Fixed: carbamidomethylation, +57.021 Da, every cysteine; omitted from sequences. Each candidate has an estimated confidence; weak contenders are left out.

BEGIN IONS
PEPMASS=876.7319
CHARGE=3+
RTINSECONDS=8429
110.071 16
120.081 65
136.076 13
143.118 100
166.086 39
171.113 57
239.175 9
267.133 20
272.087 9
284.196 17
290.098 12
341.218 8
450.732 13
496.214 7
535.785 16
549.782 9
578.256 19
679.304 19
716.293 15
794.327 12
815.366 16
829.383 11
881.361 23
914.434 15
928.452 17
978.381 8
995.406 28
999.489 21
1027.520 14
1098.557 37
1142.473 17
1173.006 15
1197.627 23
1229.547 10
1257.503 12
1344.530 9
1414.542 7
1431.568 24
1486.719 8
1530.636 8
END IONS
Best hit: GILGYTEHQVVSSDFNSDTHSSTF (0.99)
Modified residues: none | Mass error: -1.4 ppm | Share of listed intensity explained: 86% | Backbone bonds with an ion: 16 of 23 | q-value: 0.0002 | From protein: Glyceraldehyde-3-phosphate dehydrogenase (GAPDH, P04406) | Position in protein: 272-295 | Precursor neutral mass: 2627.174 Da | Termini: one end was not made by the enzyme
Fragment annotation: 143.118 is a2, 120.081 is F immonium, 171.113 is b2, 166.086 is y1, 1098.557 is b10, 995.406 is y9, 1431.568 is y13, 1197.627 is b11, 881.361 is y8, 999.489 is b9, 267.133 is y2, 679.304 is y6, 578.256 is y5, 1142.473 is y10, 284.196 is b3, 110.071 is H immonium, 1173.006 is y21^2, 716.293 is y13^2, 136.076 is Y immonium, 1257.503 is y11, 290.098 is internal-SSD, 794.327 is y7, 1229.547 is y22^2, 272.087 is internal-SSD-18, 1344.530 is y12, 549.782 is b10^2, 341.218 is b4, 1530.636 is y14, 1486.719 is b14, 978.381 is y9-17, 1414.542 is y13-17, 496.214 is internal-TEHQ

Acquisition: Sampled organism(s): Homo sapiens. Sarkosyl-insoluble pellets dissolved in hexafluoroisopropanol, dried, reduced/alkylated in urea, digested with Lys-C then trypsin, desalted on C18/Poros R3 stage tips; label-free LC-MS/MS on Q Exactive Plus Orbitrap. Conditions of this sample: material: brain; extract: sarkosyl-insoluble fraction; method: label-free LC-MS/MS, Q Exactive Plus. Proteolytic enzyme: trypsin. Fragmented using HCD.